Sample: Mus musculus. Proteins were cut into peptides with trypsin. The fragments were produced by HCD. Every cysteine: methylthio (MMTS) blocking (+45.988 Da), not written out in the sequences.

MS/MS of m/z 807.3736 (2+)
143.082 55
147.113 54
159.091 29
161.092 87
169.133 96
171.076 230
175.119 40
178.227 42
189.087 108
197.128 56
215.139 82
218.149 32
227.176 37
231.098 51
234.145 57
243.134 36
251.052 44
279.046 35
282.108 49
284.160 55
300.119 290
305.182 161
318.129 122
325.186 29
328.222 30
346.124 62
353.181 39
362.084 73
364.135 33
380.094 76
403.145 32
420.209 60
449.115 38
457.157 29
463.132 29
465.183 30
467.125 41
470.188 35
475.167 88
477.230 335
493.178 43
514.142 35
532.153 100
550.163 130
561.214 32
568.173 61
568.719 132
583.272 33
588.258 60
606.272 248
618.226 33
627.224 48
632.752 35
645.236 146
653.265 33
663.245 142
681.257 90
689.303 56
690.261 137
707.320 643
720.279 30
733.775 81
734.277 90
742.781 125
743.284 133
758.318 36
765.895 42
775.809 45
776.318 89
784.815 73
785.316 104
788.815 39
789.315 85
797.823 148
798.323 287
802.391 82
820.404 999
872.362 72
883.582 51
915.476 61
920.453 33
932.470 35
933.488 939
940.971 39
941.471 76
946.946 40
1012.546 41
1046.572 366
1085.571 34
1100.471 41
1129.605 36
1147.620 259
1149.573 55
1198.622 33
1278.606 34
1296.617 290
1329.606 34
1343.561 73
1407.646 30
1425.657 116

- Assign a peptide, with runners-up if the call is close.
  STECTLILTEGDSAK (0.99)

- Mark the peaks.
  147.11 -> y1; 161.09 -> a2; 171.08 -> b2-H2O; 189.09 -> b2; 197.13 -> int(TL-H2O); 215.14 -> int(TL); 218.15 -> y2; 227.18 -> int(LI); 231.10 -> int(TE); 251.05 -> int(CT); 279.05 -> int(EC); 300.12 -> b3-H2O; 305.18 -> y3; 318.13 -> b3; 328.22 -> int(TLI); 346.12 -> int(CTL-H2O); 362.08 -> int(TEC-H2O); 364.14 -> int(CTL); 380.09 -> int(TEC); 403.15 -> int(TEGD); 420.21 -> y4; 449.12 -> b4-H2O; 467.13 -> b4; 477.23 -> y5; 493.18 -> int(ECTL); 550.16 -> b5-H2O; 568.17 -> b5; 588.26 -> y6-H2O; 606.27 -> y6; 653.27 -> a6; 663.25 -> b6-H2O; 681.26 -> b6; 689.30 -> y7-H2O; 707.32 -> y7; 802.39 -> y8-H2O; 820.40 -> y8; 915.48 -> y9-H2O; 933.49 -> y9; 1046.57 -> y10; 1129.61 -> y11-H2O; 1147.62 -> y11; 1278.61 -> y12-H2O; 1296.62 -> y12; 1407.65 -> y13-H2O; 1425.66 -> y13

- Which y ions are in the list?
  y1, y2, y3, y4, y5, y6, y7, y8, y9, y10, y11, y12 and y13.

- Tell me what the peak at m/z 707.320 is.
  m/z: 707.320 | Ion: y7 | Description: the last 7 residues (TEGDSAK), charge 1+

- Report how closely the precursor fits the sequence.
  The m/z calculates to 807.3735, so the error is +0.1 ppm.

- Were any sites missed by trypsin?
  Missed cleavages: none.